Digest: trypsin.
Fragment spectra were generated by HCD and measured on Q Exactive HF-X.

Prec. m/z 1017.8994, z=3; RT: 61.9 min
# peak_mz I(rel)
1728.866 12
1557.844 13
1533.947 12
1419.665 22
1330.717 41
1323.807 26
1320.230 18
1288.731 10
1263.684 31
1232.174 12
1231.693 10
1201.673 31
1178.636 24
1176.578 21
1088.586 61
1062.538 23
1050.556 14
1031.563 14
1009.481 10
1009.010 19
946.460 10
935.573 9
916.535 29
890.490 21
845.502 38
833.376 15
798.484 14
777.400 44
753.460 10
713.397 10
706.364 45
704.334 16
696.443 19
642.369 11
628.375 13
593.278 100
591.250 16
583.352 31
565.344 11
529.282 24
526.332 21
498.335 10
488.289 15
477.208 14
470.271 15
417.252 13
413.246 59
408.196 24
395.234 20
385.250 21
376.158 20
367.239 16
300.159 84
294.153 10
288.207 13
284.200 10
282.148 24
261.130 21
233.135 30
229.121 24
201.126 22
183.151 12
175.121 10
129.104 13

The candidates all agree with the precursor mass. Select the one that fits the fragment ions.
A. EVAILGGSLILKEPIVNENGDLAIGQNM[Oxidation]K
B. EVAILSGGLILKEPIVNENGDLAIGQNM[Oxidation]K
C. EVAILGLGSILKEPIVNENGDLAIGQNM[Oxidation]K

EVAILGLGSILKEPIVNENGDLAIGQNM[Oxidation]K, candidate C. For the b and y ions, the match counts are 19 for A, 18 for B and 22 for C.

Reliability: 99%
Fragment annotation: 294.15: y2, 408.20: y3, 593.28: y5, 706.36: y6, 777.40: y7, 890.49: y8, 1062.54: y10, 1176.58: y11, 1419.67: y13, 1728.87: y16, 1178.64: y22 2+, 1263.68: y24 2+, 1320.23: y25 2+, 229.12: b2, 300.16: b3, 413.25: b4, 526.33: b5, 583.35: b6, 696.44: b7, 753.46: b8, 1323.81: b13, 1533.95: b15, 129.10: y1-H2O, 529.28: y5-CH4SO, 642.37: y6-CH4SO, 282.15: b3-H2O, 395.23: b4-H2O, 565.34: b6-H2O, 935.57: b10-H2O, 201.13: a2, 385.25: a4, 498.34: a5, 284.20: int. VAI